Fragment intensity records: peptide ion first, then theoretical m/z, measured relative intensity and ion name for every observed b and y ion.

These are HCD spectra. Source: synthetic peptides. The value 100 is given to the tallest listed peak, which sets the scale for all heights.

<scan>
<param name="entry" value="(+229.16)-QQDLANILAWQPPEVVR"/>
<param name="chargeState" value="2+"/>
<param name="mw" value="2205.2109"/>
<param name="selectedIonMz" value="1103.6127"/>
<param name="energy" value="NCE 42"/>
<peak_mz>175.119 274.187 358.229 373.256 486.287 502.298 599.351 601.314 654.377 696.404 714.398 785.435 824.462 899.478 1010.542 1012.562 1081.579 1125.646 1194.663 1196.684 1307.747 1421.790 1492.827 1605.911</peak_mz>
<I>38 6 42 16 17 2 6 100 2 48 25 22 7 46 8 18 10 11 6 6 6 3 4 7</I>
<assignment>"y1" "y2" "b1" "y3" "b2" "y4" "y5" "b3" "y11++" "y6" "b4" "b5" "y7" "b6" "y8" "b7" "y9" "b8" "y10" "b9" "y11" "y12" "y13" "y14"</assignment>
</scan>

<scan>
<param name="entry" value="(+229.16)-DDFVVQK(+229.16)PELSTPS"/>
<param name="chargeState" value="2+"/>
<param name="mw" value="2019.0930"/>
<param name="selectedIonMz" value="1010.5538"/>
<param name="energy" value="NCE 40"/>
<peak_mz>203.103 304.150 345.197 460.224 607.292 645.877 694.403 706.361 758.924 805.429 815.466 858.982 909.506 933.488 1087.620 1290.746</peak_mz>
<I>27 3 26 100 56 32 3 57 30 32 7 5 1 19 3 2</I>
<assignment>"y2" "y3" "b1" "b2" "b3" "b7++" "b8++" "b4" "b9++" "b5" "b10++" "b11++" "b12++" "b6" "y8" "b7"</assignment>
</scan>

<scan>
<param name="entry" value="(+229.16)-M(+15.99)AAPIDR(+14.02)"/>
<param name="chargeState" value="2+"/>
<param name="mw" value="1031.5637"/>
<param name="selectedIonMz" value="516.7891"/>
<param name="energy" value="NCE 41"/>
<peak_mz>189.135 304.162 377.206 417.246 448.243 514.298 519.280 585.336 656.373</peak_mz>
<I>100 4 4 1 6 12 9 11 32</I>
<assignment>"y1" "y2" "b1" "y3" "b2" "y4" "b3" "y5" "y6"</assignment>
</scan>

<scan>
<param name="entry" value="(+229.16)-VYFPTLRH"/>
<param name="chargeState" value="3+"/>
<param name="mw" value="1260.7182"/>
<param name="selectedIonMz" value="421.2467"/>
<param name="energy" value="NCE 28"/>
<peak_mz>156.077 312.185 329.239 425.262 492.302 526.310 553.832 623.362 639.370 770.431</peak_mz>
<I>35 22 22 13 100 31 9 53 44 1</I>
<assignment>"y1" "y5++" "b1" "y3" "b2" "y4" "b7++" "y5" "b3" "y6"</assignment>
</scan>

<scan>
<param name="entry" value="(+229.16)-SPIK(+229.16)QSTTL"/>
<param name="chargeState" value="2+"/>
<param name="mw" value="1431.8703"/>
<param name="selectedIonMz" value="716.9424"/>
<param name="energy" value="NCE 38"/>
<peak_mz>233.150 317.202 414.255 442.802 506.831 527.339 549.288 550.347 558.845 600.871 651.395 906.546 1012.656 1019.630 1099.688 1116.683</peak_mz>
<I>8 100 2 30 36 15 1 45 9 54 41 17 2 4 4 53</I>
<assignment>"y2" "b1" "b2" "b4++" "b5++" "b3" "y5" "b6++" "y8++" "b7++" "b8++" "y6" "b5" "y7" "b6" "y8"</assignment>
</scan>

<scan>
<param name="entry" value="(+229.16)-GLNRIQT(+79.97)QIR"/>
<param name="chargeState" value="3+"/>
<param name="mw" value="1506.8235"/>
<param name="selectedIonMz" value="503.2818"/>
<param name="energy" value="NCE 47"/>
<peak_mz>175.119 287.192 288.203 335.714 392.256 400.276 416.262 456.285 514.319</peak_mz>
<I>100 29 14 37 9 35 13 13 26</I>
<assignment>"y1" "b1" "y2" "b4++" "b5++" "b2" "y3" "b6++" "b3"</assignment>
</scan>

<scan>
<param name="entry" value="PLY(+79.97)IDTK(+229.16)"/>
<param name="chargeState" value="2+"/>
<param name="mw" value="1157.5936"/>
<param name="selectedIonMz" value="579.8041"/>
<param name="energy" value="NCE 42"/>
<peak_mz>211.144 376.276 454.174 477.323 567.258 592.350 682.285 705.434 948.464 1061.548</peak_mz>
<I>56 71 56 100 3 61 3 40 24 3</I>
<assignment>"b2" "y1" "b3" "y2" "b4" "y3" "b5" "y4" "y5" "y6"</assignment>
</scan>

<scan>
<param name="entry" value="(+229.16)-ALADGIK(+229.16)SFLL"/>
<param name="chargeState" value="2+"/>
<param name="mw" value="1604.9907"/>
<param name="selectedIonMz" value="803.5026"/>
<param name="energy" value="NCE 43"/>
<peak_mz>245.186 301.207 414.291 485.328 564.363 600.355 607.879 657.377 681.413 737.955 770.461 836.544 949.628 1006.650 1121.677 1192.714 1305.798</peak_mz>
<I>2 100 67 39 16 98 13 20 10 3 10 14 3 27 10 5 3</I>
<assignment>"y2" "b1" "b2" "b3" "b7++" "b4" "b8++" "b5" "b9++" "b10++" "b6" "y5" "y6" "y7" "y8" "y9" "y10"</assignment>
</scan>

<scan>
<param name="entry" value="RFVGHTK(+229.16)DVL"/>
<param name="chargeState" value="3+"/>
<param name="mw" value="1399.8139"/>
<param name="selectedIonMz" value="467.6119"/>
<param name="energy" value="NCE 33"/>
<peak_mz>132.102 231.170 299.166 349.690 403.245 460.267 528.319 585.833 597.326 635.367 703.455 804.503</peak_mz>
<I>27 13 73 33 20 100 13 100 27 27 27 33</I>
<assignment>"y1" "y2" "b5++" "b6++" "b3" "b4" "b7++" "b8++" "b5" "b9++" "y4" "y5"</assignment>
</scan>

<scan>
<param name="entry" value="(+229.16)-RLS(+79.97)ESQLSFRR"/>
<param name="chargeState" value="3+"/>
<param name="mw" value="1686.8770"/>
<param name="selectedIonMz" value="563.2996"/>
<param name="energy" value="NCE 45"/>
<peak_mz>175.119 193.639 239.648 250.181 283.164 331.220 333.681 339.706 386.271 398.202 447.251 478.288 565.320</peak_mz>
<I>100 31 2 4 2 2 1 3 14 2 8 4 6</I>
<assignment>"y1" "b1++" "y3++" "b2++" "y4++" "y2" "b3++" "y5++" "b1" "b4++" "y7++" "y3" "y4"</assignment>
</scan>

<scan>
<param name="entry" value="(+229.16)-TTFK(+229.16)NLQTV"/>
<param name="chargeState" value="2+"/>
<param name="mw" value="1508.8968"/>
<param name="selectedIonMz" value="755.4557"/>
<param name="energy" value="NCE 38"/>
<peak_mz>118.086 219.134 331.218 347.193 432.266 468.800 525.821 579.334 582.363 646.392 696.916 931.577 936.592 1050.635 1078.646 1163.719 1179.693 1291.777</peak_mz>
<I>3 6 23 2 14 19 63 10 54 100 29 7 3 7 5 4 8 2</I>
<assignment>"y1" "y2" "b1" "y3" "b2" "b4++" "b5++" "b3" "b6++" "b7++" "b8++" "y6" "b4" "b5" "y7" "b6" "y8" "b7"</assignment>
</scan>

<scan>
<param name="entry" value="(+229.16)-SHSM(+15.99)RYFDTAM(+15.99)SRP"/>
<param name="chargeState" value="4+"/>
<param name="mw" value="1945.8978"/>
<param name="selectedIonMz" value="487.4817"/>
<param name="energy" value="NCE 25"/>
<peak_mz>116.071 227.634 253.623 271.150 289.142 339.666 359.204 423.868 454.261 457.550 481.229 506.239 530.241 577.276 577.784 611.285 635.298 678.324 685.822 703.813 721.340 747.329 793.351</peak_mz>
<I>5 12 15 3 12 4 38 74 3 68 34 100 12 30 8 4 49 20 71 5 37 9 4</I>
<assignment>"y1" "b2++" "y4++" "b3++" "y5++" "y6++" "y3" "b8+++" "b2" "b9+++" "b10+++" "y4" "b11+++" "y5" "b7++" "b13+++" "b8++" "y6" "b9++" "y11++" "b10++" "y12++" "y7"</assignment>
</scan>

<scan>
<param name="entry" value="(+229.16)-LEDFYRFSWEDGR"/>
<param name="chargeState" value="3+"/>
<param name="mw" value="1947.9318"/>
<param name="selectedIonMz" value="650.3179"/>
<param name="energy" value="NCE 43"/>
<peak_mz>175.119 232.140 343.254 347.167 472.297 476.210 527.282 587.324 608.281 644.332 662.289 681.815 734.392 737.372 739.328 749.321 801.893 859.407 896.390</peak_mz>
<I>16 100 10 10 9 5 4 44 1 3 6 7 13 1 1 10 1 4 11</I>
<assignment>"y1" "y2" "b1" "y3" "b2" "y4" "b6++" "b3" "y9++" "b8++" "y5" "y10++" "b4" "b9++" "y11++" "y6" "b10++" "b11++" "y7"</assignment>
</scan>

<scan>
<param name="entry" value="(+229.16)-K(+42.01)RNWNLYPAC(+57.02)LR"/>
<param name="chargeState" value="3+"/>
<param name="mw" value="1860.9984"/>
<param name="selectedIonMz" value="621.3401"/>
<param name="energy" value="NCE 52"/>
<peak_mz>175.119 278.692 288.203 308.665 335.714 400.276 428.753 448.234 485.775 519.271 542.317 556.377 616.324 623.848 670.420 672.375 856.499 892.471 970.542 1006.514 1083.626 1192.593</peak_mz>
<I>100 20 19 2 22 36 9 11 88 18 14 8 40 4 4 3 2 3 9 3 1 1</I>
<assignment>"y1" "b2++" "y2" "y5++" "b3++" "b1" "b4++" "y3" "b5++" "y4" "b6++" "b2" "y5" "b7++" "b3" "b8++" "b4" "y7" "b5" "y8" "b6" "y9"</assignment>
</scan>